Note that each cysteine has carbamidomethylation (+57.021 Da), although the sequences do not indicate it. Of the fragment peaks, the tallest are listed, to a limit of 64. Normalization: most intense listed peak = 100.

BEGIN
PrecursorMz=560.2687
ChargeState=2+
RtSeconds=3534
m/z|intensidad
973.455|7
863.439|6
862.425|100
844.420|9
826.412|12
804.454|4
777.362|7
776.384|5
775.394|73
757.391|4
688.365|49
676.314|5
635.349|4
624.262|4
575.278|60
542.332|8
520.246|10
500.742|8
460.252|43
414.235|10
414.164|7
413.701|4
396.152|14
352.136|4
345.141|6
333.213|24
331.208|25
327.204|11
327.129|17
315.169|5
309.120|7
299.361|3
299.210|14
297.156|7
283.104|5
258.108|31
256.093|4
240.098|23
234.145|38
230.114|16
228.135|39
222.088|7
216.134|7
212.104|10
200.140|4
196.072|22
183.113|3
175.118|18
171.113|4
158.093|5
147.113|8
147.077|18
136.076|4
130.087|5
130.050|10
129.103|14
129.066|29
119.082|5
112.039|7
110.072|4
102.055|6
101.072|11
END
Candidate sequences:
- [+27.9949]-TQSSLDEGVR	0.85
- other	0.15
Modified residues: formylation on the N-terminus
Formula: C44H74N14O20
Calculated mass: 1118.5204 Da
Error: +2.2 ppm
Matched intensity: 55%
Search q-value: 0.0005
Protein's organism: Saccharomyces cerevisiae
Residues whose order the peaks leave open: G8-V9
Identified fragments:
862.425 y8
775.394 y7
575.278 y5
688.365 y6
460.252 y4
258.108 b2
331.208 y3
240.098 b2-H2O
175.118 y1
327.129 b3-H2O
230.114 a2
101.072 Imm-Q
130.050 b1
844.420 y8-H2O
414.164 b4-H2O
973.455 y9-NH3
345.141 b3
102.055 a1
158.093 y1-NH3

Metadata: The origin of the sample is Saccharomyces cerevisiae. Sample details: material: mitochondria. The protease used was trypsin. Mass spectrometer: Orbitrap Exploris 480.